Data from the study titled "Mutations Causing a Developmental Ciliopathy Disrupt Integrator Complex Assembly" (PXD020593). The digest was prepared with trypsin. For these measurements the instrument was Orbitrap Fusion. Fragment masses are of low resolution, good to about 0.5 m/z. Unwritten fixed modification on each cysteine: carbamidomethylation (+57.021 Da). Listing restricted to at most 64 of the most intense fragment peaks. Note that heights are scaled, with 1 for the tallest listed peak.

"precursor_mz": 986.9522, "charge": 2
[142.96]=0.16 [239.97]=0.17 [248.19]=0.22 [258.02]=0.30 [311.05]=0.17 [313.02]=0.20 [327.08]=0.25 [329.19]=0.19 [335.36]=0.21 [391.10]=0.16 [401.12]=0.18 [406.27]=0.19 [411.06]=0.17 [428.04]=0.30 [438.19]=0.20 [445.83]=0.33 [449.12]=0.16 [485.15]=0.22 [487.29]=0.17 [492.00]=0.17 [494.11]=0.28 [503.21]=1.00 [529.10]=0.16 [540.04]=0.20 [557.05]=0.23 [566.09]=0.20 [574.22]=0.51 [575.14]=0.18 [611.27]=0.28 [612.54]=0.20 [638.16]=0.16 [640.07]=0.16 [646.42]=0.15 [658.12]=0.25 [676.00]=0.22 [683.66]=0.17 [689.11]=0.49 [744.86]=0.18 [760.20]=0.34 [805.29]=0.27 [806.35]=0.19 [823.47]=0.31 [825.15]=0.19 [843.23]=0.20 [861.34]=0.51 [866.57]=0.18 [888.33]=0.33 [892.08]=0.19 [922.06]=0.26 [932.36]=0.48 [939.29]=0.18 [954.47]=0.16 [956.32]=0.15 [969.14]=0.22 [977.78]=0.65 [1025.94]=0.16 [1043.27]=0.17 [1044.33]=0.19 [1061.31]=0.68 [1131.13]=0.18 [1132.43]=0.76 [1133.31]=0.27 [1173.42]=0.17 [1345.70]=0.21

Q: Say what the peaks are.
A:
248.19  y2
258.02  b3-18
406.27  y4
485.15  y5-18
503.21  y5
574.22  y6
689.11  y7
760.20  y8
861.34  y9
932.36  y10
977.78  precursor-18(2+)
1061.31  y11
1132.43  y12
1133.31  y12 iso1

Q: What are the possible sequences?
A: SSTSTETFAEATADAPASTK (99%)

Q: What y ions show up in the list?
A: y2, y4, y5, y6, y7, y8, y9, y10, y11 and y12.

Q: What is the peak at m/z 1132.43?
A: m/z: 1132.43 | Ion: y12 | Description: the last 12 residues (AEATADAPASTK), charge 1+

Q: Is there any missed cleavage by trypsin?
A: The peptide contains none.